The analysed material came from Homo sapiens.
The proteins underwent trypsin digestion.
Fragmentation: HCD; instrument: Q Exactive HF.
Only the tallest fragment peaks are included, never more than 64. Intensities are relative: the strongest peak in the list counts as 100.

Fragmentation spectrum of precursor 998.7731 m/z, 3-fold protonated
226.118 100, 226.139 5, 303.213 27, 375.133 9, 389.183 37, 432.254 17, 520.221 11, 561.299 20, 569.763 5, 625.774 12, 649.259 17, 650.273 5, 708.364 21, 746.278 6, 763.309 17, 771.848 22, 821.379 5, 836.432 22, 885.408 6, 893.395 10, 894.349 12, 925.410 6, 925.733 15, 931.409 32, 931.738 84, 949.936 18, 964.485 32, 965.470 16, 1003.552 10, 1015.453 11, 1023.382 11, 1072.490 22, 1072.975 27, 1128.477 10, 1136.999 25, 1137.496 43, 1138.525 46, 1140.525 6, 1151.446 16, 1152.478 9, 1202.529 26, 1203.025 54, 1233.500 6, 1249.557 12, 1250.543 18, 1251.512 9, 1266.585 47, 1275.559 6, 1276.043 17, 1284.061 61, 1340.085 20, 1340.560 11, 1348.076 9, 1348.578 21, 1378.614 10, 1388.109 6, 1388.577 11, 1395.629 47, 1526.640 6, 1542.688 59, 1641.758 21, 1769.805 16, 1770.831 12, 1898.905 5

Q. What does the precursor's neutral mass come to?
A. 2993.297 Da, found by subtracting 1.00728 from the m/z and multiplying the difference by 3.

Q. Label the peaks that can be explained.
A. 303.213 [y2] | 432.254 [y3] | 561.299 [y4] | 708.364 [y5] | 836.432 [y6] | 964.485 [y7] | 1138.525 [y8] | 569.763 [y8++] | 1266.585 [y9] | 1395.629 [y10] | 1542.688 [y11] | 771.848 [y11++] | 1641.758 [y12] | 821.379 [y12++] | 1769.805 [y13] | 885.408 [y13++] | 1898.905 [y14] | 949.936 [y14++] | 1015.453 [y15++] | 1072.490 [y16++] | 1136.999 [y17++] | 1202.529 [y18++] | 1284.061 [y19++] | 1348.076 [y20++] | 931.409 [y21+++] | 1249.557 [y9-NH3] | 1378.614 [y10-NH3] | 1128.477 [y17-NH3++] | 1275.559 [y19-NH3++] | 1388.109 [y21-NH3++] | 226.118 [internal PQ] | 375.133 [internal MEN] | 389.183 [internal PQY] | 520.221 [internal PQYM] | 649.259 [internal PQYME] | 763.309 [internal PQYMEN] | 931.738 [y21+++ M+1] | 1137.496 [y17++ M+1] | 1203.025 [y18++ M+1] | 1348.578 [y20++ M+1]

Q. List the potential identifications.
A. TTPQYMENMEQVFEQC[+71.0371]QQFEEKR
Chance of being right: 99%